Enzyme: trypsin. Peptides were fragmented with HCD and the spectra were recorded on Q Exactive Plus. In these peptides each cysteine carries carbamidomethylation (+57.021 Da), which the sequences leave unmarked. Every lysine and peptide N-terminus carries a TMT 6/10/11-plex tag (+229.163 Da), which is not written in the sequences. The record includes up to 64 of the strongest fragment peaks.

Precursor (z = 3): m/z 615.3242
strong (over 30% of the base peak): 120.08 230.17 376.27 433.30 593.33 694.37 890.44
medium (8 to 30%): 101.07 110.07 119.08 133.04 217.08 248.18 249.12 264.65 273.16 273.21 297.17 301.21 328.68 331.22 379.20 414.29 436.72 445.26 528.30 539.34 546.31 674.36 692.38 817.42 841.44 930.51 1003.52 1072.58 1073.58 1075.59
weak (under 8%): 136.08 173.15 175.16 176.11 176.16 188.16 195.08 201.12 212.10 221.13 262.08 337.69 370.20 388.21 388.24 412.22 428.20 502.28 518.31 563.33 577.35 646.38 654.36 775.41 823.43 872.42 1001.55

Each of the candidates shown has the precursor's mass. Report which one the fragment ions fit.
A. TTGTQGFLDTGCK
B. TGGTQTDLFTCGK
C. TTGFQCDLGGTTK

B, which is TGGTQTDLFTCGK. The b and y ion matches total 6 for A, 14 for B and 2 for C.

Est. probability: 99%
Matched peaks: b7 (890.44), tag ion (230.17), y2 (433.30), imm(F) (120.08), y3 (593.33), y4 (694.37), y1 (376.27), b4 (546.31), b5 (674.36), b8 (1003.52), b3 (445.26), y5 (841.44), y3++ (297.17), b4-H2O (528.30), int TD (217.08), imm(C(cam)) (133.04), int FT (249.12), b1 (331.22), imm(Q) (101.07), a4 (518.31), y5-H2O (823.43), b6 (775.41), int FT-CO (221.13), y5-H2O++ (412.22), b7-H2O (872.42), b2 (388.24), int TC (262.08)